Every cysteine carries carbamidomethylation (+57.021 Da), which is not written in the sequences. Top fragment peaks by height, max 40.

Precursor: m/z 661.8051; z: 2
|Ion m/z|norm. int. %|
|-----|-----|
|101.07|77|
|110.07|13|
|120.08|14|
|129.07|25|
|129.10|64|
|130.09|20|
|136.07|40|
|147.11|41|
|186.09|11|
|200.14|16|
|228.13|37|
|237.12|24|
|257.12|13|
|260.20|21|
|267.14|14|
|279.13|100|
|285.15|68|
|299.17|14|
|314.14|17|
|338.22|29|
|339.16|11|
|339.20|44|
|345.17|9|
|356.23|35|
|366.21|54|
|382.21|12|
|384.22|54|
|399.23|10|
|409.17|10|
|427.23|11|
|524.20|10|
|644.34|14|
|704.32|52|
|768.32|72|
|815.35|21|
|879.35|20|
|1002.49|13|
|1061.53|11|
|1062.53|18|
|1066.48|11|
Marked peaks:
147.11,y1
409.17,y3
524.20,y4
768.32,y6
1066.48,y9
129.07,b2
257.12,b3
314.14,b4
427.23,b5
129.10,y1-H2O
130.09,y1-NH3
345.17,y3-CH4SO
704.32,y6-CH4SO
879.35,y7-NH3
1002.49,y9-CH4SO
101.07,a2
399.23,a5
299.17,internal QGL
339.20,internal LQP
120.08,F immonium
Top hit: GAQGLQPFDM(ox)DK
ID confidence: 99%
Modified residues: oxidation on M10
Molecular formula: C56H87N15O20S
Monoisotopic mass: 1321.5973 Da
Error: -1.2 ppm
Matched intensity: 48%
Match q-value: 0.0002
Neutral mass: 1321.596 Da
Residues the ladder does not order: G1-A2, P7-F8, M10-D11

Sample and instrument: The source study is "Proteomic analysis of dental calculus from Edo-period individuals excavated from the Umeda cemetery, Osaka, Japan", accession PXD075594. Sample details: organism: Homo sapiens; material: dental calculus (archaeological). The sample was digested using trypsin. Instrument = Q Exactive Plus; fragmentation = HCD.